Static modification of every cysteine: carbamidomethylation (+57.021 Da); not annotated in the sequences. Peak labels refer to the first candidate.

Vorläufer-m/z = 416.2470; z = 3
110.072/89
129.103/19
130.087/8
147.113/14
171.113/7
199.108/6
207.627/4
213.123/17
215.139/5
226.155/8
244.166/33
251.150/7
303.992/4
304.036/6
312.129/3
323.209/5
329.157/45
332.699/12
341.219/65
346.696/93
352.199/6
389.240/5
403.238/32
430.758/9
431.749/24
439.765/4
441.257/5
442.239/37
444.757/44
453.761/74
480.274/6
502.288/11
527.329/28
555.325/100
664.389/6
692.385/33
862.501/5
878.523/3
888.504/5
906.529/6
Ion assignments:
110.072 imm H
129.103 y1-H2O
130.087 y1-NH3
147.113 y1
171.113 y3(2+)
199.108 internal-TP
213.123 y4-NH3(2+)
215.139 internal-LT
226.155 y2-H2O
244.166 y2
251.150 internal-LH
312.129 b3-NH3
323.209 y3-H2O
329.157 b3
341.219 y3
346.696 b6(2+)
352.199 internal-HLT
403.238 b7(2+)
442.239 b4
444.757 b8-H2O(2+)
453.761 b8(2+)
502.288 b9(2+)
527.329 a5
555.325 b5
664.389 a6
692.385 b6
888.504 b8-H2O
Candidate peptides:
1. RGDILHLTPPK	99%
Theoretical neutral mass: 1245.7194 Da; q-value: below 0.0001; Protein: 3-phosphoshikimate 1-carboxyvinyltransferase (aroA, A0AAI8MMA3); Residues: 68-78

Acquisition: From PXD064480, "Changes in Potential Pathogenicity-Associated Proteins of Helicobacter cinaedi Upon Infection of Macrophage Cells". Organism of origin: Helicobacter cinaedi CCUG 18818 = ATCC BAA-847. Conditions of this sample: strain: ATCC BAA-847. The digestion used trypsin. Spectra from Q Exactive HF.